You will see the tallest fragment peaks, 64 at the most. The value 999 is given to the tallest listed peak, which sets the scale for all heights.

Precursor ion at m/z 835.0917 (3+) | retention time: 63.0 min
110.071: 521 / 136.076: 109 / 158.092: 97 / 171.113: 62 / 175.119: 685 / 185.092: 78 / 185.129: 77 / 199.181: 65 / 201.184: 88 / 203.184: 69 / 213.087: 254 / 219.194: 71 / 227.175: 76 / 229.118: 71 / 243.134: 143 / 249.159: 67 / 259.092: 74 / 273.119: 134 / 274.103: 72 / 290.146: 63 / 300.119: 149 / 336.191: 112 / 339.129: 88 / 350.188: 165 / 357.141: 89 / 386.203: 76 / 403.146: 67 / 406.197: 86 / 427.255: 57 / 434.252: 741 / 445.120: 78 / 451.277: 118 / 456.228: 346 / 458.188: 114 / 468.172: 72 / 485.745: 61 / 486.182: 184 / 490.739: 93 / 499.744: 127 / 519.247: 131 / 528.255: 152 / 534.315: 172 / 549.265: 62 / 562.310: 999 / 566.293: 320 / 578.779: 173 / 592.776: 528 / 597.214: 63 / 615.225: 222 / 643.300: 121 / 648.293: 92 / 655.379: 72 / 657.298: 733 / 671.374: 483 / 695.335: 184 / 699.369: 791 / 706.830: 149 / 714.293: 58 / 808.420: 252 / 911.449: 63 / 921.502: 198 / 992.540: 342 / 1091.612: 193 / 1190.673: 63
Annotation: 175.119 y1, 290.146 y2, 566.293 y4, 695.335 y5, 808.420 y6, 921.502 y7, 992.540 y8, 1091.612 y9, 1190.673 y10, 434.252 b1, 562.310 b2, 699.369 b3, 350.188 b3²⁺, 911.449 b5, 456.228 b5²⁺, 499.744 b6²⁺, 528.255 b7²⁺, 592.776 b8²⁺, 657.298 b9²⁺, 706.830 b10²⁺, 158.092 y1-NH3, 273.119 y2-NH3, 386.203 y3-NH3, 549.265 y4-NH3, 490.739 b6-H2O²⁺, 519.247 b7-H2O²⁺, 648.293 b9-H2O²⁺, 534.315 a2, 671.374 a3, 171.113 internal VA, 185.092 internal PD-CO, 185.129 internal AL, 199.181 internal LL-CO, 213.087 internal PD, 227.175 internal LL, 229.118 internal EV, 243.134 internal LE, 259.092 internal EE, 274.103 internal SGE, 300.119 internal PDS, 357.141 internal PDSG, 403.146 internal SGEE, 406.197 internal LEY, 427.255 internal ALLE, 486.182 internal PDSGE, 615.225 internal PDSGEE, 110.071 imm. H, 136.076 imm. Y
Candidate peptides:
1. (+304.21)-EQHPDSGEEVVALLEYLDR - 0.99
Molecular formula: C102[13C]7H171N28[15N]O38
Calculated monoisotopic mass: 2502.2545 Da
Error: -0.5 ppm
Order taken from the database: P4-D5, Y16-L17

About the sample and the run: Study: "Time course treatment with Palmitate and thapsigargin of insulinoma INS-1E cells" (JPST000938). Source species: Rattus rattus. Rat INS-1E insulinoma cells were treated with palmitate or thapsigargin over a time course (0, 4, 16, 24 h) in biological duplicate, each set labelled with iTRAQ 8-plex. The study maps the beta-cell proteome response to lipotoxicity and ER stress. Recorded for this sample: material: INS-1E insulinoma cells; strain: INS-1E. Digestion was done with trypsin. Instrument: LTQ Orbitrap Velos, HCD.